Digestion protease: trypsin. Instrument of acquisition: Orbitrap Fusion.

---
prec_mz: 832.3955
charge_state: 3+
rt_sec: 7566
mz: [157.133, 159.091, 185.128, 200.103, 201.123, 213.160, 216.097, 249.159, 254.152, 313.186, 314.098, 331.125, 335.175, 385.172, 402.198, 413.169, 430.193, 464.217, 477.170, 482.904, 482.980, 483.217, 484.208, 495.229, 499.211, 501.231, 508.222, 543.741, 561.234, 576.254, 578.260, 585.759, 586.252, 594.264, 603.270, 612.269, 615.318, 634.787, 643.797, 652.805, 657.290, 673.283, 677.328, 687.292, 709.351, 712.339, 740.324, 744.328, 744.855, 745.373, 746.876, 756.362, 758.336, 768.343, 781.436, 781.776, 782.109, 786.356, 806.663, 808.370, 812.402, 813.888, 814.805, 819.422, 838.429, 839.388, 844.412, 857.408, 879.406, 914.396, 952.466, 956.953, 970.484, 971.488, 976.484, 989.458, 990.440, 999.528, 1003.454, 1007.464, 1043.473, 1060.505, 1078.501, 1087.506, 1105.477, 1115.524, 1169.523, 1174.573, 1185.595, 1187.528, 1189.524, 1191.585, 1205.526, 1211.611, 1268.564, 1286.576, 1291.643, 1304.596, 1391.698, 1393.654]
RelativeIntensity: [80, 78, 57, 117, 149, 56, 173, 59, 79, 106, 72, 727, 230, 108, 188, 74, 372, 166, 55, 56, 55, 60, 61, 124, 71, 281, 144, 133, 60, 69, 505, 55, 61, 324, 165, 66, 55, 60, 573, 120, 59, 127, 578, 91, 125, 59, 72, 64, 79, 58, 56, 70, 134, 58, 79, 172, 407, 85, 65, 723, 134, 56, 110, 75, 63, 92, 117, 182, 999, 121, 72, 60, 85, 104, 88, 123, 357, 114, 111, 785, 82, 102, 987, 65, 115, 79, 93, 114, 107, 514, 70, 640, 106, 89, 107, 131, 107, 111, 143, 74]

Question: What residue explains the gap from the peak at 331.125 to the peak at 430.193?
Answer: For a gap of 99.068, the match is valine (V), with residue mass 99.068.

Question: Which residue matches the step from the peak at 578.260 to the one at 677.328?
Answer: The residue mass of valine (V) is 99.068, which matches the gap of 99.068.

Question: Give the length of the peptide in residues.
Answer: 25 residues.

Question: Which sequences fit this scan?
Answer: TNDVAGDGTTTATVLAQAMVNEGMK
Estimated probability: 99%

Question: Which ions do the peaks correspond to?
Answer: 335.18 -> y3 +GMK; 464.22 -> y4 +E; 578.26 -> y5 +N; 677.33 -> y6 +V; 808.37 -> y7 +M; 879.41 -> y8 +A; 1007.46 -> y9 +Q; 1078.50 -> y10 +A; 1191.59 -> y11 +L; 1391.70 -> y13 +TV; 216.10 -> b2 +TN; 331.13 -> b3 +D; 430.19 -> b4 +V; 501.23 -> b5 +A; 673.28 -> b7 +GD; 1205.53 -> b13; 1304.60 -> b14 +V; 561.23 -> y5-NH3; 989.46 -> y9-H2O; 990.44 -> y9-NH3; 495.23 -> y9-H2O²⁺; 314.10 -> b3-NH3; 413.17 -> b4-NH3; 483.22 -> b5-H2O; 484.21 -> b5-NH3; 1286.58 -> b14-H2O; 402.20 -> a4; 157.13 -> internal-LA-CO; 185.13 -> internal-LA; 200.10 -> internal-AQ; 201.12 -> internal-TV; 213.16 -> internal-VL; 313.19 -> internal-LAQ

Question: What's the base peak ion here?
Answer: For m/z 879.406, the assignment is y8: the last 8 residues (AMVNEGMK), charge 1+.

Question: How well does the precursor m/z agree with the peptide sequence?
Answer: The m/z calculates to 832.3966, so the error is -1.3 ppm.

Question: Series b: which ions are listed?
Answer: b2, b3, b4, b5, b7, b13 and b14.

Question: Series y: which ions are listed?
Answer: y3, y4, y5, y6, y7, y8, y9, y10, y11 and y13.